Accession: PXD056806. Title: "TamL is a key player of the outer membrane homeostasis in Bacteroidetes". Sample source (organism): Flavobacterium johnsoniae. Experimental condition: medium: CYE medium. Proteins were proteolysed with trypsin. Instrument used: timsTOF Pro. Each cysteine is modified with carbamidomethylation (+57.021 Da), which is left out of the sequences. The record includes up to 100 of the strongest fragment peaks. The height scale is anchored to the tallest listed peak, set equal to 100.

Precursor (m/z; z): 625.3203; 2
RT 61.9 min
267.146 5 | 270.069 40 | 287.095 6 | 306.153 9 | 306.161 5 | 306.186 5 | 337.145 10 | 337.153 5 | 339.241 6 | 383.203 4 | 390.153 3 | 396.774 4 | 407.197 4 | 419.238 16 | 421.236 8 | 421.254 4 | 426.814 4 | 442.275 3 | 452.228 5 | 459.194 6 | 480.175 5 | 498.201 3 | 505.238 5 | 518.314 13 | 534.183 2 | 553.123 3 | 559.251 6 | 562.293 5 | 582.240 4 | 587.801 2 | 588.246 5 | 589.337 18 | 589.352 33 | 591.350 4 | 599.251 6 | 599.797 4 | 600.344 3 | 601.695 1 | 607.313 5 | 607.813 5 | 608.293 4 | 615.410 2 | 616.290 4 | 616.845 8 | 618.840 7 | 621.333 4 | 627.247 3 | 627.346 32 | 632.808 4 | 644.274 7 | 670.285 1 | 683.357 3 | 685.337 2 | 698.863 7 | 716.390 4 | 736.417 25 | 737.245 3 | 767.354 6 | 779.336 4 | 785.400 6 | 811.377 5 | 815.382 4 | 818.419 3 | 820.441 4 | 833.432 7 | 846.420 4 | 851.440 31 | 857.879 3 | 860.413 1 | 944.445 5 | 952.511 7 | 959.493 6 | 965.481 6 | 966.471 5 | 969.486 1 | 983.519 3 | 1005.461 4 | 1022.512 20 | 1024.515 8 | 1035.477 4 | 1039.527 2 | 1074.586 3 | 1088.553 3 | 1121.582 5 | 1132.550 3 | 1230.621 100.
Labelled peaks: 306.161 (y2 +MR), 518.314 (y4 +VI), 589.352 (y5 +A), 736.417 (y6 +F), 851.440 (y7 +D), 965.481 (y8 +N), 1022.512 (y9 +G), 1121.582 (y10 +V), 833.432 (y7-H2O), 267.146 (b3-H2O), 644.274 (b6-NH3)
Likeliest peptide: QVGNDFAVIMR [99%]
Modifications: none
Mass error: -2.0 ppm
Intensity explained: 24%
Organism: Flavobacterium johnsoniae
Observed mass: 1248.626 Da